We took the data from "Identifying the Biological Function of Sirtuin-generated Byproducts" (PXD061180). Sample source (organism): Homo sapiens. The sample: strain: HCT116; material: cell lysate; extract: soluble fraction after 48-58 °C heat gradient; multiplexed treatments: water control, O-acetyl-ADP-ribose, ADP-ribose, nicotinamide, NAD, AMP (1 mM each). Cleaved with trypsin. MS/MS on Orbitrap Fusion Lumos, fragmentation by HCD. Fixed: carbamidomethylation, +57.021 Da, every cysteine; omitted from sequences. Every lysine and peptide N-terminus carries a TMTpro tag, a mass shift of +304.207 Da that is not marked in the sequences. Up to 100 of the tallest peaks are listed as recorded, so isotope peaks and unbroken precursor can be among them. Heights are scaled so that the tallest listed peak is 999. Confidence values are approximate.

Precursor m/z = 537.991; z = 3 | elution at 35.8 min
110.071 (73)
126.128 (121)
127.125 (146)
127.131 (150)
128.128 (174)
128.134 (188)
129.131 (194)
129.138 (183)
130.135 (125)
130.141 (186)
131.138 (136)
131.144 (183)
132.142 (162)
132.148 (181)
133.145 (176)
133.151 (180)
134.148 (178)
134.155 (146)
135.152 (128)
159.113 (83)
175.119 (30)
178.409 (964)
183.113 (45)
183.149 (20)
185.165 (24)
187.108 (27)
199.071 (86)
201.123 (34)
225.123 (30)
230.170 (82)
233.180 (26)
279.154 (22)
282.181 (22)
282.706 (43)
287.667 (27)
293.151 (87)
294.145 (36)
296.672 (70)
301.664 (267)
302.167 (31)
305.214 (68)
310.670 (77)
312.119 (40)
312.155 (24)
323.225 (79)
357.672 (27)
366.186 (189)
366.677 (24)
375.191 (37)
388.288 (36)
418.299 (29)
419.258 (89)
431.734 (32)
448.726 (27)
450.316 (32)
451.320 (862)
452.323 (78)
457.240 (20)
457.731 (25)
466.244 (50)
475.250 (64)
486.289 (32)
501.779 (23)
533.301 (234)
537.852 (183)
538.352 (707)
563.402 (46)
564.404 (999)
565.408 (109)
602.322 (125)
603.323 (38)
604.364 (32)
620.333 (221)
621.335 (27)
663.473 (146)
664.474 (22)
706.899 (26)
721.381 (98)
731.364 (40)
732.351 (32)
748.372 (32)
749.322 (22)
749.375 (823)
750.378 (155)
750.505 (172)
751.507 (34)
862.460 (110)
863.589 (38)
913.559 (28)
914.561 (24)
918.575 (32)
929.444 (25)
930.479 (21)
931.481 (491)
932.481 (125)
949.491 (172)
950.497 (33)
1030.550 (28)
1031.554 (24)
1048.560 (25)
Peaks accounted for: 451.320 is y1 +K, 564.404 is y2 +L, 282.706 is y2^2, 663.473 is y3 +V, 750.505 is y4 +S, 863.589 is y5 +L, 419.258 is b1 +N, 533.301 is b2 +N, 620.333 is b3 +S, 749.375 is b4 +E, 862.460 is b5 +L, 949.491 is b6 +S, 1048.560 is b7 +V, 602.322 is b3-H2O, 731.364 is b4-H2O, 732.351 is b4-NH3, 931.481 is b6-H2O, 1030.550 is b7-H2O, 721.381 is a4, 159.113 is internal SV-CO, 183.113 is internal LS-H2O, 187.108 is internal SV, 201.123 is internal LS, 305.214 is whole tag, 126.128 is reporter, 127.125 is reporter, 127.131 is reporter, 128.128 is reporter, 128.134 is reporter, 129.131 is reporter, 129.138 is reporter, 130.135 is reporter, 130.141 is reporter, 131.138 is reporter, 131.144 is reporter, 132.142 is reporter, 132.148 is reporter, 133.145 is reporter, 133.151 is reporter, 134.148 is reporter, 134.155 is reporter, 135.152 is reporter, 452.323 is y1 isotope, 565.408 is y2 isotope, 603.323 is b3-H2O isotope, 621.335 is b3 isotope, 664.474 is y3 isotope, 750.378 is b4 isotope, 751.507 is y4 isotope, 932.481 is b6-H2O isotope, 950.497 is b6 isotope, 1031.554 is b7-H2O isotope
Peptide candidates:
1. NNSELSVLK, probability 99%
Formula: C58[13C]14H124N14[15N]4O22
Monoisotopic mass: 1610.9489 Da
Bond coverage: 8 of 8
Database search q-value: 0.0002